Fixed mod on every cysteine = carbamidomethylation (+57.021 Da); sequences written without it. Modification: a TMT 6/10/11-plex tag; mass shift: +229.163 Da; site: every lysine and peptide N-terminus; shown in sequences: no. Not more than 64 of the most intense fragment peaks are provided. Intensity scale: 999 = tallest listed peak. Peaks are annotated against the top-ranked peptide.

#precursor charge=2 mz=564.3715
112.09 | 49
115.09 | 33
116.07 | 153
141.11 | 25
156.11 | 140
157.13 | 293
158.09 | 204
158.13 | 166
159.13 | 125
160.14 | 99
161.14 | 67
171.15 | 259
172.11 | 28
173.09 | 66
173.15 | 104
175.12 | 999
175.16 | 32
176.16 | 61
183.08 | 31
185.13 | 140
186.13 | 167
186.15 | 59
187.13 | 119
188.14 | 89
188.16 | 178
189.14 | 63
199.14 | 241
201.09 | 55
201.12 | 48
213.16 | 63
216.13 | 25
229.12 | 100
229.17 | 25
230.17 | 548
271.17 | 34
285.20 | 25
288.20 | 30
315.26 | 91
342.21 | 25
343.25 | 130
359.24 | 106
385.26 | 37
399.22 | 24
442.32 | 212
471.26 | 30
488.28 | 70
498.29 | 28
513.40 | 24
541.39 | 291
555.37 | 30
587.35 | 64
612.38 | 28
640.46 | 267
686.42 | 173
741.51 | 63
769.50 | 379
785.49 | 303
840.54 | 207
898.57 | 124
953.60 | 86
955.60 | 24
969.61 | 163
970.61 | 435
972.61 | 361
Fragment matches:
  175.12 y1 +R
  288.20 y2 +I
  359.24 y3 +A
  488.28 y4 +E
  587.35 y5 +V
  686.42 y6 +V
  785.49 y7 +V
  343.25 b1 +I
  442.32 b2 +V
  541.39 b3 +V
  640.46 b4 +V
  769.50 b5 +E
  840.54 b6 +A
  158.09 y1-NH3
  271.17 y2-NH3
  342.21 y3-NH3
  471.26 y4-NH3
  315.26 a1
  513.40 a3
  741.51 a5
  555.37 prec-H2O(2+)
  157.13 int. AI-CO
  171.15 int. VV-CO
  173.09 int. EA-CO
  183.08 int. EA-H2O
  185.13 int. AI
  199.14 int. VV
  201.09 int. EA
  201.12 int. VE-CO
  229.12 int. VE
  399.22 int. VVEA
  112.09 Imm-R-NH3
  230.17 intact tag
Peptide: IVVVEAIR (99%)
Modifications: only the fixed ones | Calculated monoisotopic mass: 1126.7277 Da | Mass error: +0.7 ppm | Intensity explained: 64% | Bond coverage: 7 of 7 | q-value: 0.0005

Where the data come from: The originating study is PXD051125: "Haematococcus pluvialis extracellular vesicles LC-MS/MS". Conditions of this sample: organism: Haematococcus pluvialis; material: extracellular vesicles from culture medium; treatment: high light (350 µmol/m2/s) and sodium acetate (45 mM) stress; extract: exosome protein extraction kit, tryptic peptides; method: TMT labelling, HPLC fractionation, LC-MS/MS. For digestion, trypsin was used.